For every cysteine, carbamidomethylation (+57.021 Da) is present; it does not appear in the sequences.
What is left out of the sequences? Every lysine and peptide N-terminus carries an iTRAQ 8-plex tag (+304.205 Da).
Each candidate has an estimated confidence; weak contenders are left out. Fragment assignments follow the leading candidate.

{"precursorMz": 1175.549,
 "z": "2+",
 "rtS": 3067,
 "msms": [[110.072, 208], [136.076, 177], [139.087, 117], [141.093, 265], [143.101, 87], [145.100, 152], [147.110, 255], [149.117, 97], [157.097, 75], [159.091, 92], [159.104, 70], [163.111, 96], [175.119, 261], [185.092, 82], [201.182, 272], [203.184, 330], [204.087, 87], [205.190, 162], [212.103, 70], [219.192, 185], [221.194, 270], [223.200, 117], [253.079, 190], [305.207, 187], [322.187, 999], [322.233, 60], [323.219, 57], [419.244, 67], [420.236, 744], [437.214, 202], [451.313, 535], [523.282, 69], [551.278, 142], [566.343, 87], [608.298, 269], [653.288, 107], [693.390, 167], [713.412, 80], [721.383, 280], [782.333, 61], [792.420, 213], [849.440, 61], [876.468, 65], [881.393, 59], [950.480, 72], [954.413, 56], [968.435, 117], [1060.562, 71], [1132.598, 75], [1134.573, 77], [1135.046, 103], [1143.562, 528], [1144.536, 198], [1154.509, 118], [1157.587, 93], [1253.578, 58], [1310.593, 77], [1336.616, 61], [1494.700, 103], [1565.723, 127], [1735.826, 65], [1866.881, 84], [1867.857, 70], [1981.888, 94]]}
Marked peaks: y1 +R 175.119, y2 +F 322.187, y3 +D 437.214, y5 +TD 653.288, y6 +E 782.333, y7 +V 881.393, y8 +S 968.435, y9 +W 1154.509, y10 +V 1253.578, b1 +D 420.236, b2 +M 551.278, b3 +G 608.298, b4 +L 721.383, b5 +A 792.420, b6 +G 849.440, b7 +T 950.480, y11-CH4SO 1336.616, y14-CH4SO 1565.723, y16-CH4SO 1735.826, b9-CH4SO 1132.598, a2 523.282, a4 693.390, immonium W 159.091
Call: DMGLAGTM(+15.99)VWSVETDDFR
Estimated probability: 99%
Other candidates: none in contention
Modified residues: oxidation on M8; Matched intensity: 42%; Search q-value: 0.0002; Source protein: Chitinase (C7M84_014266, A0A3R7LZP9); Location: 328-345; Observed mass: 2349.083 Da; Residues the ladder does not order: T14-D15

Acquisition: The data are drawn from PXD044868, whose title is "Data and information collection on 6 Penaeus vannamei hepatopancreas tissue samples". In terms of species, the sample is from Penaeus vannamei. The sample: material: hepatopancreas; treatment: white spot syndrome virus infection; time: 12 h post infection. For digestion, trypsin was used. Source instrument: Q Exactive HF.